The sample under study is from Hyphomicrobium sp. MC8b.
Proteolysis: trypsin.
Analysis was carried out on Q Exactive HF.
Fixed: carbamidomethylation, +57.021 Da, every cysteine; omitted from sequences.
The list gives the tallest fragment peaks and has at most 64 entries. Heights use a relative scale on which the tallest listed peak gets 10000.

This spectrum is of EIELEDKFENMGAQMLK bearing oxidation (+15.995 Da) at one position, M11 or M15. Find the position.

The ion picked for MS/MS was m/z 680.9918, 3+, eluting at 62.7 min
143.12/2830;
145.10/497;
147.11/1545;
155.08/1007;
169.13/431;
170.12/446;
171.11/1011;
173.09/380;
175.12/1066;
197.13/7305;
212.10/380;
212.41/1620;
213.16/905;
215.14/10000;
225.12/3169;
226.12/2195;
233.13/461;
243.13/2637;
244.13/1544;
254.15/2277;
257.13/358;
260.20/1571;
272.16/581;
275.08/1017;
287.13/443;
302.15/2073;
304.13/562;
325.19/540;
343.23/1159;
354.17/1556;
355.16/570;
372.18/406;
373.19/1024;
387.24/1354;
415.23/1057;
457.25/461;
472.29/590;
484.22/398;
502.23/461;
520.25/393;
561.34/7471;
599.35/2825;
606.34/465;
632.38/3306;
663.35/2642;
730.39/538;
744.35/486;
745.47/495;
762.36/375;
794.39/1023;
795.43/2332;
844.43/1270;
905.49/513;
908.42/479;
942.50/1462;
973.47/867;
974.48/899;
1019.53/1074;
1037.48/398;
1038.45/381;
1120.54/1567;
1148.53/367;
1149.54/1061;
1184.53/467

Supporting ion data: y5 at 606.34 and y6 at 663.35. Fit: M15, not M11. The site is M15, that is, EIELEDKFENMGAQM(+15.99)LK.

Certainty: 99%
Assignments: 147.11: y1 | 215.14: a2 | 225.12: b2-H2O | 243.13: b2 | 257.13: int(GAQ) | 260.20: y2 | 343.23: y3-CH4SO | 354.17: b3-H2O | 372.18: b3 | 599.35: y6-CH4SO | 606.34: y5 | 663.35: y6 | 730.39: y7-CH4SO | 794.39: y7 | 844.43: y8-CH4SO | 908.42: y8 | 1037.48: y9 | 1120.54: y10-CH4SO
Likely also present: GITANCIAPGFIK (2+), giving 171.11: b2 | 272.16: b3 | 561.34: y5 | 632.38: y6 | 905.49: y8